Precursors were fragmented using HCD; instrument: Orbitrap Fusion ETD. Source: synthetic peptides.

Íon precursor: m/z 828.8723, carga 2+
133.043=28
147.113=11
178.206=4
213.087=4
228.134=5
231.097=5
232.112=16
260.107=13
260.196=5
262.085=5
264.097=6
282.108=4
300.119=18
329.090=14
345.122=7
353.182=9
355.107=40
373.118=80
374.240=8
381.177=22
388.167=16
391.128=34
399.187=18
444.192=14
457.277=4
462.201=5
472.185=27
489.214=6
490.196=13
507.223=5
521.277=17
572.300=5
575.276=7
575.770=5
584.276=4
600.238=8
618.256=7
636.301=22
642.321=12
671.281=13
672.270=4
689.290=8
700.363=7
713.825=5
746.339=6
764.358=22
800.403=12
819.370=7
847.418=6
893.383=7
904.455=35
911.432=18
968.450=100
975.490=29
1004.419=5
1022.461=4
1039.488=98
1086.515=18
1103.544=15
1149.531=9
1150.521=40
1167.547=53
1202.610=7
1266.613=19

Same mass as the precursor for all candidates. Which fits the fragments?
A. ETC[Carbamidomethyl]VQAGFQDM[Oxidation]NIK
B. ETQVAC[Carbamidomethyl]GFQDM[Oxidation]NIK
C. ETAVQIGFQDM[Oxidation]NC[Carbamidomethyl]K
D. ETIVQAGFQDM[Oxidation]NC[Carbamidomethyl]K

Option A.

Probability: 99%
Ions assigned:
133.043: C(cam) immonium
147.113: y1
213.087: b2-H2O
228.134: int VQ
231.097: b2
232.112: int C[Carbamidomethyl]V-CO
260.107: int C[Carbamidomethyl]V
260.196: y2
262.085: int TC[Carbamidomethyl]
373.118: b3-H2O
374.240: y3
388.167: int C[Carbamidomethyl]VQ
391.128: b3
457.277: y4-CH4SO
462.201: a4
472.185: b4-H2O
489.214: int TC[Carbamidomethyl]VQ
490.196: b4
521.277: y4
572.300: y5-CH4SO
575.276: y10-H2O(2+)
575.770: y10-H2O(2+) isotope
584.276: y10(2+)
600.238: b5-H2O
618.256: b5
636.301: y5
671.281: b6-H2O
672.270: b6-NH3
689.290: b6
700.363: y6-CH4SO
713.825: y12(2+)
764.358: y6
893.383: b8
904.455: y8-CH4SO
911.432: y7
968.450: y8
975.490: y9-CH4SO
1004.419: b9-NH3
1022.461: y9-NH3
1039.488: y9
1103.544: y10-CH4SO
1149.531: y10-H2O
1150.521: y10-NH3
1167.547: y10
1202.610: y11-CH4SO
1266.613: y11